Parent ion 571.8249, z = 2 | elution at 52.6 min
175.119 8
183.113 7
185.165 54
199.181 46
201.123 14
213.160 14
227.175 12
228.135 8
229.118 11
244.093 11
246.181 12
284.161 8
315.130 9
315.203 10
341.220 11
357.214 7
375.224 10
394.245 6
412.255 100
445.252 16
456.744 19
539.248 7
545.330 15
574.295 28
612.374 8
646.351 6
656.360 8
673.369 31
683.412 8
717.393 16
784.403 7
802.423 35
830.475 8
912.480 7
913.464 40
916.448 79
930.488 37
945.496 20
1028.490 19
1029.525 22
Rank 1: LVQEQGIEVK - almost certain, 99%
Modifications: none | Chemical formula: C50H87N13O17 | Calculated mass: 1141.6343 Da | Precursor mass error: +0.8 ppm | Intensity explained: 31% | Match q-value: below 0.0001 | Species: Aquifex aeolicus | Neutral mass: 1141.635 Da | Order taken from the database: L1-V2, E4-Q5, G6-I7, V9-K10
Peaks accounted for:
175.119 8 none
183.113 7 none
185.165 54 a2
199.181 46 none
201.123 14 none
213.160 14 b2
227.175 12 none
228.135 8 none
229.118 11 none
244.093 11 none
246.181 12 y2
284.161 8 none
315.130 9 int(EQG)
315.203 10 none
341.220 11 b3
357.214 7 y3-H2O
375.224 10 y3
394.245 6 none
412.255 100 none
445.252 16 none
456.744 19 y8-H2O^2
539.248 7 none
545.330 15 y5
574.295 28 none
612.374 8 none
646.351 6 none
656.360 8 y6-NH3
673.369 31 none
683.412 8 none
717.393 16 none
784.403 7 none
802.423 35 none
830.475 8 none
912.480 7 y8-H2O
913.464 40 y8-NH3
916.448 79 none
930.488 37 y8
945.496 20 none
1028.490 19 none
1029.525 22 none
Likely co-fragmented peptide: IDDDASIPPAK, 2+, precursor 571.29. Ions: b2 229.118, y3 315.203, y4 412.255, y6 612.374, y7 683.412, y10 1028.490

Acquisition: The sample material stems from Aquifex aeolicus. Conditions of this sample: strain: VF5; material: cells; medium: SME mineral medium with thiosulfate under H2/CO2; time: late exponential phase; extract: total protein extract (5% SDS), S-Trap digestion. The digestion used trypsin. MS instrument: Q Exactive | fragmentation: HCD.